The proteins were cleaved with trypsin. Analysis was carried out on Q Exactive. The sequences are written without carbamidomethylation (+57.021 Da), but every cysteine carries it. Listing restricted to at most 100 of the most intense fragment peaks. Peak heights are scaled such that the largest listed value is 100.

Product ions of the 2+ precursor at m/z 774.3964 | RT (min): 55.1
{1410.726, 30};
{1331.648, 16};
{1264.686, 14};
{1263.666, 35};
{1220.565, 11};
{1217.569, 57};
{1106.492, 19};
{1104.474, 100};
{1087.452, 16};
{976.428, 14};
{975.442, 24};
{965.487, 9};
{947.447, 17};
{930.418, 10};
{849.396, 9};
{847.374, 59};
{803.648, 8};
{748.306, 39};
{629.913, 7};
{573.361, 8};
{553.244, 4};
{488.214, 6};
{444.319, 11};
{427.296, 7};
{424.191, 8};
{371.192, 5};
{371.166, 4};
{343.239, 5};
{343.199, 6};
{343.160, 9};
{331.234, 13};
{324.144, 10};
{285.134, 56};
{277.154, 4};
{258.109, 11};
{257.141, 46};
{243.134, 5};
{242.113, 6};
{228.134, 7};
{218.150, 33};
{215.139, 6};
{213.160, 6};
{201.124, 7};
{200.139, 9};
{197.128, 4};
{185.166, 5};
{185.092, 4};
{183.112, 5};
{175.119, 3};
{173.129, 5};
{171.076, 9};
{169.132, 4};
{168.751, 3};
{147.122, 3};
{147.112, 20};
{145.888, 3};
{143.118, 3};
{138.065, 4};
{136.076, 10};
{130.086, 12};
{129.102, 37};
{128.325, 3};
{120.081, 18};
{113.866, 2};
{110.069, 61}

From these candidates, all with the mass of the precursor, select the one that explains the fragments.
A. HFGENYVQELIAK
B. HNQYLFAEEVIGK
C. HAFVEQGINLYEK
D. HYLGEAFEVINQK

A, peptide HFGENYVQELIAK. How many b and y ions does each candidate match? 15 for A, 2 for B, 2 for C and 2 for D.

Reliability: 99%
Fragment assignments:
- 110.069: immonium H
- 120.081: immonium F
- 129.102: y1-H2O
- 130.086: y1-NH3
- 136.076: immonium Y
- 147.112: y1
- 200.139: y2-H2O
- 201.124: y2-NH3
- 215.139: internal-EL-CO
- 218.150: y2
- 228.134: internal-VQ
- 243.134: internal-EL
- 257.141: a2
- 258.109: internal-QE
- 285.134: b2
- 324.144: b3-H2O
- 331.234: y3
- 371.192: internal-QEL
- 424.191: b7++
- 427.296: y4-NH3
- 444.319: y4
- 488.214: b8++
- 573.361: y5
- 748.306: b6
- 847.374: b7
- 975.442: b8
- 1087.452: b9-NH3
- 1104.474: b9
- 1217.569: b10
- 1263.666: y11
- 1410.726: y12